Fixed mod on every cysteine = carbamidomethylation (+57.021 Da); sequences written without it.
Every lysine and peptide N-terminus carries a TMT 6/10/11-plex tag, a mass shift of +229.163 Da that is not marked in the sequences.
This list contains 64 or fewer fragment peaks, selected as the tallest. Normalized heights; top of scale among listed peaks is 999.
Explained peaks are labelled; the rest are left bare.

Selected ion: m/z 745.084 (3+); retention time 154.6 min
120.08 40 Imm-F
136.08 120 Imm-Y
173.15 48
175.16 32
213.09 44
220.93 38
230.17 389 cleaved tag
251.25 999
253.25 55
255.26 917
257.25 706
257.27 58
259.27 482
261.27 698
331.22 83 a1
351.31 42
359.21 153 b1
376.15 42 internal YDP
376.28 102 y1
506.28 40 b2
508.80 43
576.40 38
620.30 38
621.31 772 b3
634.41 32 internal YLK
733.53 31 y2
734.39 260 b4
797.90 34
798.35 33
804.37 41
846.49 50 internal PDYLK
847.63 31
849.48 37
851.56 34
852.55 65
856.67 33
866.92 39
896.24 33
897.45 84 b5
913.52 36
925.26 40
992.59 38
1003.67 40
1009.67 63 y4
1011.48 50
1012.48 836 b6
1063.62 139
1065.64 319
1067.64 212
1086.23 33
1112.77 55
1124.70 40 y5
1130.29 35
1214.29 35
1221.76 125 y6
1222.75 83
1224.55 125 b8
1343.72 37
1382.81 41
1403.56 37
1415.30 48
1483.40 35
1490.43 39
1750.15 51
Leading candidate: EFDLYDPDYLKK, probability 99%
Modified residues: only the fixed ones | Elemental formula: C97[13C]12H164N17[15N]3O29 | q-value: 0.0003

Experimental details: The material is from Mytilus galloprovincialis. The sample: run type: fraction series; material: gills; mixed conditions: control, solvent control (acetone) and TDCPP 10 µg/L at 7 and 28 days; extract: high pH reversed-phase peptide fraction; fraction: fraction 4. Proteolysis was carried out with trypsin. The instrument in this experiment was LTQ Orbitrap Elite.